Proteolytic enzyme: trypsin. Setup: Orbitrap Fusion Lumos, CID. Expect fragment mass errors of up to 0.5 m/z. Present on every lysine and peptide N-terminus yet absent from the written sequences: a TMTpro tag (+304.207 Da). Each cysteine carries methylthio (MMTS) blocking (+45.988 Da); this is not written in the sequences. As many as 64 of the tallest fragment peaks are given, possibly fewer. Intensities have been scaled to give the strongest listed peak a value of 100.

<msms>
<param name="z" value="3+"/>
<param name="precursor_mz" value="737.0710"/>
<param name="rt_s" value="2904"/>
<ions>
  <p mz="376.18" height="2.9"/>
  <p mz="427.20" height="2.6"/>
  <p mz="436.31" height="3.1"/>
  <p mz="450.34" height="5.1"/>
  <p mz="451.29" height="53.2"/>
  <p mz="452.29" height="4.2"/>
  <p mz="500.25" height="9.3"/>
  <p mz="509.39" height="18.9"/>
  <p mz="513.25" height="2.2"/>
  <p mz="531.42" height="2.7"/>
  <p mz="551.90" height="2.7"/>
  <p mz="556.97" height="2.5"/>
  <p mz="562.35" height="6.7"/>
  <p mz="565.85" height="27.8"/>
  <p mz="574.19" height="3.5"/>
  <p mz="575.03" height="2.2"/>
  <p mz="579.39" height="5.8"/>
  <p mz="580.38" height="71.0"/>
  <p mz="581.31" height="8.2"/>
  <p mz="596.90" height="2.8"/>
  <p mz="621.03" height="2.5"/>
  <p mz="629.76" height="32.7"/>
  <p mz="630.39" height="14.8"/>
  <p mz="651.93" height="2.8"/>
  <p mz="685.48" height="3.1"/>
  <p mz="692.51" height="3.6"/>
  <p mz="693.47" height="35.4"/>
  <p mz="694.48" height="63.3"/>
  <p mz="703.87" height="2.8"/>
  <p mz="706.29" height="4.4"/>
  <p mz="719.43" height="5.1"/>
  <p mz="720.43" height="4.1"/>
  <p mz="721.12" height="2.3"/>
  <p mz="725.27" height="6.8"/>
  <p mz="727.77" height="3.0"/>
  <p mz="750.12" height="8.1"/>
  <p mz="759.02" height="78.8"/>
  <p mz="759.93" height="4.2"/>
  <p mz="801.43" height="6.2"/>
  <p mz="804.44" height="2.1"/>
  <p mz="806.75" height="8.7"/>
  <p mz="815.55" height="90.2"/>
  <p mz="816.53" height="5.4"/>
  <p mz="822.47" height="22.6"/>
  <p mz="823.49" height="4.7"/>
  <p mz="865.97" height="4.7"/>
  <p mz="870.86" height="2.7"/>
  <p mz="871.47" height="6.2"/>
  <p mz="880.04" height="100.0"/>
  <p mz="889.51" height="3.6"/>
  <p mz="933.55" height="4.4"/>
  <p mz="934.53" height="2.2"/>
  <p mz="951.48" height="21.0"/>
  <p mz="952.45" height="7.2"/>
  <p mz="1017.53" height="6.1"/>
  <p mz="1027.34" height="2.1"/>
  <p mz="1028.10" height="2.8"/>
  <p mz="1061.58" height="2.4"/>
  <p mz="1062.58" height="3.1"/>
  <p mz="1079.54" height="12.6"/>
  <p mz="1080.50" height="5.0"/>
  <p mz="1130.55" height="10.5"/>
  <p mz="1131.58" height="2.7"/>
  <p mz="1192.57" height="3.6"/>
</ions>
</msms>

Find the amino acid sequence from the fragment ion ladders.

Precursor m/z = 737.0710, charge = 3+, neutral mass = 2208.191 Da.

y series | from C-terminus | start H2O + H+ (19.018):
y1 451.29: +432.27 = K(+304.21)
y2 580.38: +129.09 = E
y3 693.47: +113.09 = L/I
y4 822.47: +129.00 = E
y5 951.48: +129.01 = E
y6 1079.54: +128.06 = Q
y7 1192.57: +113.03 = L/I
End of the y ladder to MH+: 1016.63 = residues not identified by this step

b ions read from the N-terminal end; the starting point is a proton (1.007):
b1 376.18: +375.17 = A with the terminal +304.21
b2 513.25: +137.07 = H
b ion 889.51: +376.26 = residues not identified by this step
b ion 1017.53: +128.02 = Q
b ion 1130.55: +113.02 = L/I

What the steps support is AH[376.26]QLQEELEK; they leave the rest open. Read L as L or I.

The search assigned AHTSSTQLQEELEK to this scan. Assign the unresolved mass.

376.26: TSST, 376.159 by calculation
The peptide's calculated mass is 2208.188 Da.

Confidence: almost certain, 99%
Labelled peaks:
y1	451.29
y2	580.38
y3	693.47
y4	822.47
y5	951.48
y6	1079.54
y7	1192.57
y7++	596.90
b1	376.18
b2	513.25
b6	889.51
b7	1017.53
b7++	509.39
b8	1130.55
b8++	565.85
b9++	629.76
b10++	694.48
b11++	759.02
b12++	815.55
b13++	880.04
y2-H2O	562.35
y4-H2O	804.44
y5-H2O	933.55
y6-H2O	1061.58
y6-NH3	1062.58
b7-H2O++	500.25
b11-H2O++	750.12
b12-H2O++ or b12-NH3++	806.75
y1 isotope	452.29
y2 isotope	581.31
y4 isotope	823.49
y5 isotope	952.45
y6 isotope	1080.50
b8 isotope	1131.58